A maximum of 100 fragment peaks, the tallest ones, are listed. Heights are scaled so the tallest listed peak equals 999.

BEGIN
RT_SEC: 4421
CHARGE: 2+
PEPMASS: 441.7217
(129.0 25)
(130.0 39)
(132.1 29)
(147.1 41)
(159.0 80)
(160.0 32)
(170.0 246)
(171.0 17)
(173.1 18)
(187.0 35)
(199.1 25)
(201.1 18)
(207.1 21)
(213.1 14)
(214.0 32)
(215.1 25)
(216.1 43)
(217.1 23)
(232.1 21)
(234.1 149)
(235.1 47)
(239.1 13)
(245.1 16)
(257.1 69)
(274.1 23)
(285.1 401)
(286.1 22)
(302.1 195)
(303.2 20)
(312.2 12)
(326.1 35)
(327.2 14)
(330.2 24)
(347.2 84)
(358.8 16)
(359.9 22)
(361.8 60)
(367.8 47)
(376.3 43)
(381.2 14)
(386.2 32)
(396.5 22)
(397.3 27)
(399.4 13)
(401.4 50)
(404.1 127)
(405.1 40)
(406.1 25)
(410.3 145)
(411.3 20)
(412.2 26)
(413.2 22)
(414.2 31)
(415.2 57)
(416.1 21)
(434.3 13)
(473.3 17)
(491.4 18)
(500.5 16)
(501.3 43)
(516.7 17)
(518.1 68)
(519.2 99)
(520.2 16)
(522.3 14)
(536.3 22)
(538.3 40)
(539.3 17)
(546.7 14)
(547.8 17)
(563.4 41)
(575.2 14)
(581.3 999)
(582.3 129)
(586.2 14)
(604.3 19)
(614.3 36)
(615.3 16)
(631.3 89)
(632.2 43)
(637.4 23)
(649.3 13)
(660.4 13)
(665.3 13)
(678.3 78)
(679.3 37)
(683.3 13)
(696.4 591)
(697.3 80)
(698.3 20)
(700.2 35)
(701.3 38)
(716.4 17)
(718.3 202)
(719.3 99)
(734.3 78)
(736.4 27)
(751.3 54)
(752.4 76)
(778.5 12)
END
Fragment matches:
y1-NH3	130.0
y1	147.1
y2-H2O	216.1
y2	234.1
a2	274.1
b2	302.1
y3-NH3	330.2
y3	347.2
b4-H2O	518.1
b4-NH3	519.2
b4-NH3 isotope	520.2
b4	536.3
y5-H2O	563.4
y5	581.3
y5 isotope	582.3
b5-H2O	631.3
b5-H2O isotope	632.2
y6-H2O	678.3
y6	696.4
y6 isotope	697.3
b6-H2O	718.3
b6-H2O isotope	719.3
b6	736.4
Possible identities:
#1 WDFSLSK (0.99)
Chemical formula: C42H59N9O12
Precursor mass error: +0.6 ppm
Share of listed intensity explained: 52%
Backbone bonds with an ion: 5 of 6
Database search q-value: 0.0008
Source protein: Uncharacterized protein (mhp537, Q600B9)
Species: Mesomycoplasma hyopneumoniae
Measured neutral mass: 881.429 Da

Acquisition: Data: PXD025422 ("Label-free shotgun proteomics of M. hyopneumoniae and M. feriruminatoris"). The study covers Mesomycoplasma hyopneumoniae 232 and Mycoplasma feriruminatoris. Conditions of this sample: strain: 232; material: cells; medium: Hayflick medium without glucose with 0.5% sodium pyruvate; time: 48 h growth. Peptides were produced with trypsin as the protease. Acquisition: CID on LTQ Orbitrap Velos. The fragment scans are low resolution (about ±0.5 m/z).